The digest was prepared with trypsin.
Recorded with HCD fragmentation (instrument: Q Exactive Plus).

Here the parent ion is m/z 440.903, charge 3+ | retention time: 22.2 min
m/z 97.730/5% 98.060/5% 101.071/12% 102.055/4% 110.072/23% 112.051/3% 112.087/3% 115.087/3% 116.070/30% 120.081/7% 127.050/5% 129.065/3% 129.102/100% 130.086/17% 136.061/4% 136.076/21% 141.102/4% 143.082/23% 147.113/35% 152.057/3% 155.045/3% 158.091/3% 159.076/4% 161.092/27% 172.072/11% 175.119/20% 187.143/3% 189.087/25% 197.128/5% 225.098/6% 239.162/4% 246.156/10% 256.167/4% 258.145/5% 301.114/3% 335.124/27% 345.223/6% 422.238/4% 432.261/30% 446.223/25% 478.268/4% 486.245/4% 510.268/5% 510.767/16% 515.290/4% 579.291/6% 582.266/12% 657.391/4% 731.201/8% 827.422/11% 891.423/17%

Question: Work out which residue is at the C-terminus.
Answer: That is arginine (R).

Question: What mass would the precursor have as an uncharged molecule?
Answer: Computed: 1319.687 Da. Method: (m/z − 1.00728) × 3.

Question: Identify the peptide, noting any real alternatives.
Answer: STIKPSQM(ox)SVAR
Match confidence: near certain
Alternative assignments: none

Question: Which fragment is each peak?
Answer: 175.119 -> y1 | 246.156 -> y2 | 345.223 -> y3 | 432.261 -> y4 | 579.291 -> y5 | 891.423 -> y8 | 446.223 -> y8^2+ | 510.268 -> y9^2+ | 189.087 -> b2 | 158.091 -> y1-NH3 | 515.290 -> y5-CH4SO | 478.268 -> y9-CH4SO^2+ | 161.092 -> a2 | 258.145 -> internal-SVA | 101.071 -> imm Q | 112.087 -> imm R-NH3